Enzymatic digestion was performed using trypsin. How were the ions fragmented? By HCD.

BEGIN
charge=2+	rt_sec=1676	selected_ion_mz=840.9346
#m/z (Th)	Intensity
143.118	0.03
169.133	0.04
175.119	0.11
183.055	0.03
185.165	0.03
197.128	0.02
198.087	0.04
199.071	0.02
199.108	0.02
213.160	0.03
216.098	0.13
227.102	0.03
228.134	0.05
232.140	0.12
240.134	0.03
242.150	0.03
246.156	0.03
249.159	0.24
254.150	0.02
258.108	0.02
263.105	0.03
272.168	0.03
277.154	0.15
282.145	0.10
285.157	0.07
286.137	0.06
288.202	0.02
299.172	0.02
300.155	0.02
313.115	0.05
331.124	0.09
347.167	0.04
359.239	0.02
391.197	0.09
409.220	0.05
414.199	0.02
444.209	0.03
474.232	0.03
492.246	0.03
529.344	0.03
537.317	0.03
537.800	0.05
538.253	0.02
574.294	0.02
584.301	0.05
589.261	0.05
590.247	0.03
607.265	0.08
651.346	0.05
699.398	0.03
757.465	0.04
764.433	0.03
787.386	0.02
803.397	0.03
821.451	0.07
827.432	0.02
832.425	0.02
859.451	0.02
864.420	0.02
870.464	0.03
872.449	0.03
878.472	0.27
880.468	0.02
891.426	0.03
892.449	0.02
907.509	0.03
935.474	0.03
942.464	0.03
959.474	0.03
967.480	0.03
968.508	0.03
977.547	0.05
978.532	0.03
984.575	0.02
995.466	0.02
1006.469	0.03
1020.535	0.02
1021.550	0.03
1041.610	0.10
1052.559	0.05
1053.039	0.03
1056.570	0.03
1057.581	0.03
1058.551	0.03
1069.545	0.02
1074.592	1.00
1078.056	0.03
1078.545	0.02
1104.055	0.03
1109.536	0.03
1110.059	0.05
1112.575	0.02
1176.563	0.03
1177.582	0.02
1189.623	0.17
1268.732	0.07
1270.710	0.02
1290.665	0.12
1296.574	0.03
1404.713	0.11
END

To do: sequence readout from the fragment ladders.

Precursor m/z 840.9346, charge 2+, neutral mass 1679.855 Da.

We read the y series from the C-terminus, starting from water plus a proton (19.018):
y1 175.119: +156.101 = R
y2 246.156: +71.037 = A
y3 409.220: +163.064 = Y
y5 651.346: +242.126 = a gap (could be E + L/I, or K + N, in either order)
y6 764.433: +113.087 = L/I
y7 821.451: +57.018 = G
y8 878.472: +57.021 = G
y9 977.547: +99.075 = V
y10 1074.592: +97.045 = P
y11 1189.623: +115.031 = possibly D
y12 1290.665: +101.042 = T
y13 1404.713: +114.048 = N
Spacing between the final y ion and MH+: 276.15 = a gap (could be L/I + Y, in either order)

From the N-terminus, the b series, with one proton (1.007) as its origin:
b2 277.154: +276.147 = a gap (could be L/I + Y, in either order)
b3 391.197: +114.043 = N
b4 492.246: +101.049 = T
b(n) 803.397: +311.151 = a gap, not read here

Combined: <gap 276.147>NT<gap 115.031>PVGGL<gap 242.126>YAR. These steps give only the mass of each gap. Any L could be I.

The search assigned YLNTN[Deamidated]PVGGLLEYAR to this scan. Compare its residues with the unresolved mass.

YL accounts for the 276.147 gap (calc. 276.147).
N[Deamidated] accounts for the 115.031 gap (calc. 115.027).
LE accounts for the 242.126 gap (calc. 242.127).
Its calculated mass is 1679.852 Da, and the precursor gives 1679.855.

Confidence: 0.99
Ion assignments:
169.13,PV-CO internal
175.12,y_1
197.13,PV internal
198.09,NT-H2O internal
216.10,NT internal
228.13,LN internal
246.16,y_2
249.16,a_2
254.15,PVG internal
277.15,b_2
313.12,NTN[Deamidated]-H2O internal
331.12,NTN[Deamidated] internal
391.20,b_3
409.22,y_3
444.21,LNTN[Deamidated] internal
474.23,b_4-H2O
492.25,b_4
537.80,y_10++
589.26,b_5-H2O
590.25,b_5-NH3
651.35,y_5
764.43,y_6
803.40,b_7
821.45,y_7
832.43,precursor-NH3++
878.47,y_8
977.55,y_9
1074.59,y_10
1189.62,y_11
1290.67,y_12
1404.71,y_13